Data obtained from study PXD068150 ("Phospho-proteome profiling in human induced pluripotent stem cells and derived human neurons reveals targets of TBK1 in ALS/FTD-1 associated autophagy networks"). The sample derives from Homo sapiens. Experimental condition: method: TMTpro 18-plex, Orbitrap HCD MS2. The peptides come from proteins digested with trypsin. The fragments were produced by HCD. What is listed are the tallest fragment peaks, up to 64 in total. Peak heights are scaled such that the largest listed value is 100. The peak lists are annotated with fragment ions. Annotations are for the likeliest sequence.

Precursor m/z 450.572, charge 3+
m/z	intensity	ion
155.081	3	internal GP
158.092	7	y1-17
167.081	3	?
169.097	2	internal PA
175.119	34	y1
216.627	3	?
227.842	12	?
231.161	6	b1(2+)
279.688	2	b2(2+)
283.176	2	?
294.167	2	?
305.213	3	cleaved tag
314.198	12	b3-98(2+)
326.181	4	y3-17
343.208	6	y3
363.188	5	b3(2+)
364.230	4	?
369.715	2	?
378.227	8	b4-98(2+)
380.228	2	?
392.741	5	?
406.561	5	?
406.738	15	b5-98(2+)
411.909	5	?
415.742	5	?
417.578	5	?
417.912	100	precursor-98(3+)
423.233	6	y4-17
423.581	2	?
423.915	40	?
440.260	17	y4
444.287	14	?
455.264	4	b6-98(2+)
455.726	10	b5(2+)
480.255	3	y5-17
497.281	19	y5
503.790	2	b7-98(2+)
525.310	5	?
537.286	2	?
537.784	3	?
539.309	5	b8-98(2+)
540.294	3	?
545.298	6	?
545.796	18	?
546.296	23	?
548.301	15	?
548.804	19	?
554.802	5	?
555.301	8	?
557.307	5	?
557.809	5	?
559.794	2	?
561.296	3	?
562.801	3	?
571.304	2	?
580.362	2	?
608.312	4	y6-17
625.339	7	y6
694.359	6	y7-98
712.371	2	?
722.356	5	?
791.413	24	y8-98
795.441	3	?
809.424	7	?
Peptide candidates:
* (tmtpro)-RPS(ph)QGPPAR (99%)
Modifications: a TMTpro tag on the N-terminus and phosphorylation on S3
Chemical formula: C48[13C]7H94N17[15N]2O18P
Theoretical neutral mass: 1348.6937 Da
Share of listed intensity explained: 55%
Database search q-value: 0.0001
From protein: 182 kDa tankyrase-1-binding protein (TNKS1BP1, Q9C0C2)
Species: Homo sapiens
Neutral mass: 1348.694 Da